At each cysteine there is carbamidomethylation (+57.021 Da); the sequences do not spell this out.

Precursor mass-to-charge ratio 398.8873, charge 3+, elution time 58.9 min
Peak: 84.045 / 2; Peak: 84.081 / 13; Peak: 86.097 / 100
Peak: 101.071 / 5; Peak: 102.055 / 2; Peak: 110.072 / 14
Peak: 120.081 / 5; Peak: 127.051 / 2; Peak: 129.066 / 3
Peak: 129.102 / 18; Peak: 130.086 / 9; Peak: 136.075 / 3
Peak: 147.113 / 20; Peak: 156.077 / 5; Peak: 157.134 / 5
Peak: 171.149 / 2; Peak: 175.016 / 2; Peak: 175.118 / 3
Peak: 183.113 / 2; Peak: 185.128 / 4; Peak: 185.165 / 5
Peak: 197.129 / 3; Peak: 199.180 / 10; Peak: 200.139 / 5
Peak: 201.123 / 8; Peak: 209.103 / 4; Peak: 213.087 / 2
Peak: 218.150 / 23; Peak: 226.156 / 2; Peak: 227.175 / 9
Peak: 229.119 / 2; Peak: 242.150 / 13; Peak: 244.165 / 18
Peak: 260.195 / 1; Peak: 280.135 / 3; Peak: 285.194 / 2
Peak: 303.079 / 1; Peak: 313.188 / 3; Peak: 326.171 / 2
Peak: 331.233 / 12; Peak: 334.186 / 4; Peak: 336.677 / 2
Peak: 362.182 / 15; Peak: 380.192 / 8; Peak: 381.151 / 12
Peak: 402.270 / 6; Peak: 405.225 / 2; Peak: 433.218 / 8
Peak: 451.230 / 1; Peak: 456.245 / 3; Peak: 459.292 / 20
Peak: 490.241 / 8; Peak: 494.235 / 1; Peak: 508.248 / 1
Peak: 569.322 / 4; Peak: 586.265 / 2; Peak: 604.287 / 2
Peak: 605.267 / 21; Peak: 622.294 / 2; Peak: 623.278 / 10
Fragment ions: [(84.045, "imm E-H2O"), (84.081, "imm K-NH3"), (86.097, "imm L/I"), (101.071, "internal-AG-CO"), (102.055, "a1"), (110.072, "imm H"), (129.066, "internal-AG"), (129.102, "y1-H2O"), (130.086, "y1-NH3"), (147.113, "y1"), (157.134, "internal-AL-CO"), (185.128, "internal-AL"), (200.139, "y2-H2O"), (201.123, "y2-NH3"), (209.103, "internal-HA"), (218.150, "y2"), (229.119, "internal-DI"), (242.150, "internal-IGA"), (313.188, "internal-GALA"), (331.233, "y3"), (362.182, "b3-H2O"), (380.192, "b3"), (381.151, "internal-HAGD"), (402.270, "y4"), (433.218, "b4-H2O"), (451.230, "b4"), (459.292, "y5"), (490.241, "b5-H2O"), (508.248, "b5"), (605.267, "b6-H2O"), (623.278, "b6")]
Assignment: ELHAGDIGALAK
Confidence in the match: tentative, 50%
Also possible: ELHAGDIGAIAK (tentative, 50%)
Leucine and isoleucine cannot be told apart here.
Observed mass: 1193.640 Da

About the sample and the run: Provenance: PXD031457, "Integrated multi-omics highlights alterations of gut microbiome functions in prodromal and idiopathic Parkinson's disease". Experimental condition: organism: human gut metagenome; material: feces. Digestion enzyme: trypsin. Instrument used: Q Exactive HF.